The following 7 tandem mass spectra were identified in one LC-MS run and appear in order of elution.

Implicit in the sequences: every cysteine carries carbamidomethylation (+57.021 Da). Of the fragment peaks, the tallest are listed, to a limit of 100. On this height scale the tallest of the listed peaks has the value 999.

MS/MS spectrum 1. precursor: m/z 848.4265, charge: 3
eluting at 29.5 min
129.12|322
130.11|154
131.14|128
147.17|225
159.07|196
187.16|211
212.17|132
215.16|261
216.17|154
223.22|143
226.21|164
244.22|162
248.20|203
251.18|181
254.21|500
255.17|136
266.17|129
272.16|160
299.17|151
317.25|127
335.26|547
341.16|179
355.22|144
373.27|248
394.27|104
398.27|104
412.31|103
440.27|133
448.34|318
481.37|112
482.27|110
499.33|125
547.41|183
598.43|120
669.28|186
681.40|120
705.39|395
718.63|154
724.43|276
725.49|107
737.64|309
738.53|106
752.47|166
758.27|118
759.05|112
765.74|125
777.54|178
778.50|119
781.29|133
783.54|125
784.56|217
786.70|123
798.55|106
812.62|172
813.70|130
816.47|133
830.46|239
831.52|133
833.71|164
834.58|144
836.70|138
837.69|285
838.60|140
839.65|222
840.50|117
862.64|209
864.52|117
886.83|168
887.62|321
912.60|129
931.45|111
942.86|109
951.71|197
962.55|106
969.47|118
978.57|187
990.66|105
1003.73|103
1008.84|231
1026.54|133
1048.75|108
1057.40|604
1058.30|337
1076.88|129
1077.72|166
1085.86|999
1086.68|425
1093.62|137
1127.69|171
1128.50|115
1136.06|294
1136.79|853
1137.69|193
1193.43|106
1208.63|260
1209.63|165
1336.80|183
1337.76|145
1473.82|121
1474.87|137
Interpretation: GTITGPNEVTVHKDDNSTEVISTK selected as M+1
Confidence in the match: 0.90
Not ruled out: GTITGPN(+0.98)EVTVHKDDNSTEVISTK (0.10)
Modified residues: none
Protein's organism: Exaiptasia diaphana
Fragment ions (best match):
y20²⁺ 1085.86
y19²⁺ 1057.40
y3 335.26
b3-H2O 254.21
y19³⁺ 705.39
y1-H2O 129.12
y4 448.34
y13²⁺ 737.64
y21²⁺ 1136.06
y15²⁺ 837.69
y11 1208.63
b4 373.27
y18²⁺ 1008.84
y1 147.17
y2 248.20
y17²⁺ 951.71
b2 159.07
y9 978.57
y5 547.41
y12 1336.80
y7 777.54
y11 13C 1209.63
a3 244.22
b3 272.16
y12 13C 1337.76
b4-H2O 355.22
y13 13C 1474.87
y10 1093.62
y3-H2O 317.25
a6 499.33
y13 1473.82
y8 864.52
b5-H2O 412.31

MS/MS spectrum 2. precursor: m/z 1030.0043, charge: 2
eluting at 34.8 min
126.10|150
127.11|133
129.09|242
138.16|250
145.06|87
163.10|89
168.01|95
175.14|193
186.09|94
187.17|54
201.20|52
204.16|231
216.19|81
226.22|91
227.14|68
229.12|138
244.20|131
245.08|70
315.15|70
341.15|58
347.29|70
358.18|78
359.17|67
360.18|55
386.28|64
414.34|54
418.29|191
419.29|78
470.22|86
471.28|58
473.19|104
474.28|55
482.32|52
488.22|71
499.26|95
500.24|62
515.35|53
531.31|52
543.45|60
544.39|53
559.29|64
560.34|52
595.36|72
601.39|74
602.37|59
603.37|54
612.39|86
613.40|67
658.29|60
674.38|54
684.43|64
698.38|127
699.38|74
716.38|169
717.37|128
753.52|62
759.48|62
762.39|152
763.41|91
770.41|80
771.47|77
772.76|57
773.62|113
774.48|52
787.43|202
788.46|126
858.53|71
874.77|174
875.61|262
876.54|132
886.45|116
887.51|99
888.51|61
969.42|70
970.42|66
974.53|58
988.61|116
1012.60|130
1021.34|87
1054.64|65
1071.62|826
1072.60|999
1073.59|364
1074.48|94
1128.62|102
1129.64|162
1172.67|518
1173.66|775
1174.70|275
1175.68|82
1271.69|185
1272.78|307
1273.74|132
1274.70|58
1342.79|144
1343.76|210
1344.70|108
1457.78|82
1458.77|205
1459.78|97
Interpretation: LDEDKDAVTPVITNEAGDR selected as M+1
Confidence in the match: 0.99
Modified residues: none
Protein's organism: Exaiptasia diaphana
Fragment ions:
y10 1071.62
y11 1172.67
y8 875.61
b7 787.43
y1 175.14
y4 418.29
y12 1271.69
b6 716.38
y7 762.39
y13 1342.79
b2 229.12
y8 13C 876.54
b6-H2O 698.38
b7 13C 788.46
b8 886.45
b4 473.19
y7 13C 763.41
y14 1457.78
b7-NH3 770.41
b3 358.18
b5 601.39
y3 347.29
y10-NH3 1054.64
a7 759.48
y9 974.53
a2 201.20

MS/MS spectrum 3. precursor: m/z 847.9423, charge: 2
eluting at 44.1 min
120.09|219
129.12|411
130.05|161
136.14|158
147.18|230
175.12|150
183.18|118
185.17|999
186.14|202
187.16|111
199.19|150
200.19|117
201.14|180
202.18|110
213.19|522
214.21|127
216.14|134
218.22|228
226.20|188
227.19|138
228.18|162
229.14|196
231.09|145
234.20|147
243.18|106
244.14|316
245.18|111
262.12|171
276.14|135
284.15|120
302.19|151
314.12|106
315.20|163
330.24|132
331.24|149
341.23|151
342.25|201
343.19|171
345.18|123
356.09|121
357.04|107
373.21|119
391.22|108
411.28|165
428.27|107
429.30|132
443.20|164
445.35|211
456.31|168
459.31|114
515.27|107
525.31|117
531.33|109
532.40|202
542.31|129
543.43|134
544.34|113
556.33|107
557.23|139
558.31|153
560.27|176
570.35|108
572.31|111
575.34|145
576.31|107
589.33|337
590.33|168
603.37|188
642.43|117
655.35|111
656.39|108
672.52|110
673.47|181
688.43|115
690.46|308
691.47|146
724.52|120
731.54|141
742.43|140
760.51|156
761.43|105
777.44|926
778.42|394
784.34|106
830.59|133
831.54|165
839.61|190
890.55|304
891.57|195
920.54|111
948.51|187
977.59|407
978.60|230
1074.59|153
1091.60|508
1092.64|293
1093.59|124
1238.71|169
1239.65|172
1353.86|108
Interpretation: LVENFNSISTGSNLAK selected as M+1
Confidence in the match: 0.99
Modified residues: none
Protein's organism: Exaiptasia diaphana
Fragment ions:
a2 185.17
y8 777.44
b2 213.19
y11 1091.60
y1-H2O 129.12
y10 977.59
y8 13C 778.42
y6 589.33
y7 690.46
y9 890.55
y11 13C 1092.64
y1 147.18
y10 13C 978.60
y2 218.22
immonium F 120.09
y4 445.35
y5 532.40
b3 342.25
y9 13C 891.57
b5 603.37
y2-NH3 201.14
y12 1238.71
b4 456.31
y6 13C 590.33
y11-NH3 1074.59
y3 331.24
y7 13C 691.47
a5 575.34
y6-NH3 572.31
a4 or y4-NH3 428.27

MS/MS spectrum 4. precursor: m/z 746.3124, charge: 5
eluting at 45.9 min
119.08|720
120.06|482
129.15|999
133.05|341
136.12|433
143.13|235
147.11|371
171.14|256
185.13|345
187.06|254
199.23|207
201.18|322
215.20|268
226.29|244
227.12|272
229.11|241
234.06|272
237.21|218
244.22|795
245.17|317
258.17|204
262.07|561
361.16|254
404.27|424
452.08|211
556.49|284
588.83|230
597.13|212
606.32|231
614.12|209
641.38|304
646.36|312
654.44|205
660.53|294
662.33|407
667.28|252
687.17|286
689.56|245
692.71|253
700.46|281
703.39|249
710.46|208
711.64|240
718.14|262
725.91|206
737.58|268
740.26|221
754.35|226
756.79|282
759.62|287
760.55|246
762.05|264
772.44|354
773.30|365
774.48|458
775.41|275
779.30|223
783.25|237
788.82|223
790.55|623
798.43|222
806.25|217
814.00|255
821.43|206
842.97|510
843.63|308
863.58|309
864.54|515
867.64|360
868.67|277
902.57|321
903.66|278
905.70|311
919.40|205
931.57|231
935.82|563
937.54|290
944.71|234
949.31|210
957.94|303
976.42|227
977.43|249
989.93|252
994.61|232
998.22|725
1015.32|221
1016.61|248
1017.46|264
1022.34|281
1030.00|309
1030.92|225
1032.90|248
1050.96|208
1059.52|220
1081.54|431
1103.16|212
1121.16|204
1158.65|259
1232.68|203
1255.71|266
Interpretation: TCVDTCGEGCKDHFGEFM(+15.99)CSTSEIKQELCPK selected as M+1
Confidence in the match: 0.98
Modified residues: oxidation on M18
Protein's organism: Exaiptasia diaphana
Fragment ions:
y1-H2O 129.15
y2 244.22
y13²⁺ 790.55
y23³⁺ 935.82
b2 262.07
y6 774.48
y3 404.27
y1 147.11
y7 902.57
y5 646.36
y15²⁺ 937.54
y6 13C 775.41
a2 234.06
b3 361.16
y12²⁺ 710.46

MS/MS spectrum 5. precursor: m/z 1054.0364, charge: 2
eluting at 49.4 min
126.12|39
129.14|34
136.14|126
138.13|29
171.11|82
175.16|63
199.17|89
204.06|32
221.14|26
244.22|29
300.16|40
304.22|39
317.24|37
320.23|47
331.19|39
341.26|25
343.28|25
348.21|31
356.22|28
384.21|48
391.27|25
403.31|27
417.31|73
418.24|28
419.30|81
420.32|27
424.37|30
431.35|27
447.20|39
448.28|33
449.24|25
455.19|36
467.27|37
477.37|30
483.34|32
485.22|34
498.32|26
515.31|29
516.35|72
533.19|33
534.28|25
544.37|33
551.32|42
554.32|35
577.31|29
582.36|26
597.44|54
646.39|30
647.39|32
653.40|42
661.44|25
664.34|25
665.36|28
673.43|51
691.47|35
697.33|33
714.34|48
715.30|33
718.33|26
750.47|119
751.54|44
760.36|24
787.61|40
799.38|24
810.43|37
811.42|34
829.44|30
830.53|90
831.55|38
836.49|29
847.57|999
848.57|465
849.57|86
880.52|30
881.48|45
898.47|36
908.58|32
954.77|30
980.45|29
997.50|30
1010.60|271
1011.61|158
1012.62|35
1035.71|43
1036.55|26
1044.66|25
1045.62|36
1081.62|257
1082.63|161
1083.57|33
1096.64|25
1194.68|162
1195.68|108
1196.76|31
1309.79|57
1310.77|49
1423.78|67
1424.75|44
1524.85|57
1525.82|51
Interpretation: VVYGYTNDLAYPPHVIER selected as M+1
Confidence in the match: 0.99
Modified residues: none
Protein's organism: Exaiptasia diaphana
Fragment ions:
y7 847.57
y7 13C 848.57
y8 1010.60
y9 1081.62
y10 1194.68
y9 13C 1082.63
y8 13C 1011.61
immonium Y 136.14
y6 750.47
y10 13C 1195.68
y7-NH3 830.53
b2 199.17
a2 171.11
b4 419.30
y3 417.31
y4 516.35
y12 1423.78
y1 175.16
y11 1309.79
y13 1524.85
y13 13C 1525.82
y11 13C 1310.77
y12 13C 1424.75
y6 13C 751.54
y5 653.40
y2 304.22
y7-NH3 13C 831.55
a5 554.32
a9 997.50
y3 13C 418.24
b6-H2O 665.36
b4 13C 420.32
b5 582.36
y4-H2O 498.32
b10 1096.64
a4 391.27

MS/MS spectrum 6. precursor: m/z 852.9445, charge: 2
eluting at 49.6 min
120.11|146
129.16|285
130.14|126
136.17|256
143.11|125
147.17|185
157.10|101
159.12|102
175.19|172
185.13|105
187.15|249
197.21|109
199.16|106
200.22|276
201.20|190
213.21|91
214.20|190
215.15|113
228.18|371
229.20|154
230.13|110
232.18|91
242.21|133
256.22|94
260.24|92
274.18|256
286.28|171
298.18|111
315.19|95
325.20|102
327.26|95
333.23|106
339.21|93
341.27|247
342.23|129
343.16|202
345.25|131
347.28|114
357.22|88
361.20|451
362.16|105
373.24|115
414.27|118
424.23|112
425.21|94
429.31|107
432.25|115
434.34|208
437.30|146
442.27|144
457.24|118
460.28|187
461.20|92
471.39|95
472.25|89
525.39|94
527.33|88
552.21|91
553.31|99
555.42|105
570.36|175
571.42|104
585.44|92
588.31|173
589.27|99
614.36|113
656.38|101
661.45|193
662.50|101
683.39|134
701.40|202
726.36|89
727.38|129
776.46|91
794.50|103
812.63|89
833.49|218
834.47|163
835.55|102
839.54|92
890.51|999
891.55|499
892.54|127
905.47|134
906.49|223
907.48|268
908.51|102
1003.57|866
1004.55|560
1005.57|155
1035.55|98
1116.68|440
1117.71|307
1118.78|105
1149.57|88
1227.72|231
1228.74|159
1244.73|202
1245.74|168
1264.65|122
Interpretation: SSGEVQIIGGDNLSSLK selected as M+1
Confidence in the match: 0.99
Modified residues: none
Protein's organism: Exaiptasia diaphana
Fragment ions:
y9 890.51
y10 1003.57
y10 13C 1004.55
y9 13C 891.55
b4 361.20
y11 1116.68
y11 13C 1117.71
y1-H2O 129.16
y12-NH3 1227.72
y8 833.49
y4 434.34
b7 701.40
b4-H2O 343.16
y12 1244.73
y6 661.45
b3-H2O 214.20
b5 460.28
y1 or a2 147.17
b6-H2O 570.36
b6 588.31
b2 175.19
y12 13C 1245.74
y12-NH3 13C 1228.74
b5-H2O 442.27
b7-H2O 683.39
y2-H2O 242.21
a5 432.25
y3 347.28
a4 333.23
b4 13C 362.16
y6 13C 662.50
b2-H2O 157.10
y2 260.24
y7 776.46
b3 232.18

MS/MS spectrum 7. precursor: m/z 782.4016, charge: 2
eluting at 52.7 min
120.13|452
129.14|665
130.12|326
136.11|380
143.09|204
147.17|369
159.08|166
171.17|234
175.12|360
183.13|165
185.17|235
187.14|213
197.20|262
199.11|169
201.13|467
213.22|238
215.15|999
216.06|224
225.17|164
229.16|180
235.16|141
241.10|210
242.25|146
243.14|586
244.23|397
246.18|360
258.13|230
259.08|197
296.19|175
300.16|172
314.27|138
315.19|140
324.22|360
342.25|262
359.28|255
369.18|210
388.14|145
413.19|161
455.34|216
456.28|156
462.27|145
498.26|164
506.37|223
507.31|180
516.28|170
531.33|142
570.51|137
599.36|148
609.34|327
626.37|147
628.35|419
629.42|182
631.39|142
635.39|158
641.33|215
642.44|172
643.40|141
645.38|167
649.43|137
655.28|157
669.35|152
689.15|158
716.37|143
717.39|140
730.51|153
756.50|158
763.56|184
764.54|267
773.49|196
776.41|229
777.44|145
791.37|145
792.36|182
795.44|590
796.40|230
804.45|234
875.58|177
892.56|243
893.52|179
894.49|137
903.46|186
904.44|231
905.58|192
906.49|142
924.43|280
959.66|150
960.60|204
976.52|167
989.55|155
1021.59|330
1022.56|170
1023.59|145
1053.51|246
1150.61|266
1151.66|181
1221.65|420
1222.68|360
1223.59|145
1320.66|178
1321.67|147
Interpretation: EIVAEEEQEFLVK selected as M+1
Confidence in the match: 0.99
Modified residues: none
Protein's organism: Exaiptasia diaphana
Fragment ions:
a2 215.15
y1-H2O 129.14
b2 243.14
immonium F 120.13
y10 1221.65
y1 147.17
y2 246.18
y10 13C 1222.68
b3-H2O 324.22
y8 1021.59
y9 1150.61
b3 342.25
y3 359.28
y7 892.56
y4 506.37
y6 763.56
y9 13C 1151.66
y2-NH3 229.16
y7 13C 893.52
y11 1320.66
y8 13C 1022.56
b2-H2O 225.17
b4 413.19
y5 635.39
y11 13C 1321.67
a3 314.27

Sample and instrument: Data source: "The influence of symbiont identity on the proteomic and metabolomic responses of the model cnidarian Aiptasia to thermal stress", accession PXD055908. The material is from Exaiptasia diaphana. Recorded for this sample: material: host tissue fraction (symbionts removed). Digestion was done with trypsin. Note that the data were acquired on Orbitrap Fusion Lumos with HCD fragmentation. MS2 resolution: low (0.5 m/z tolerance).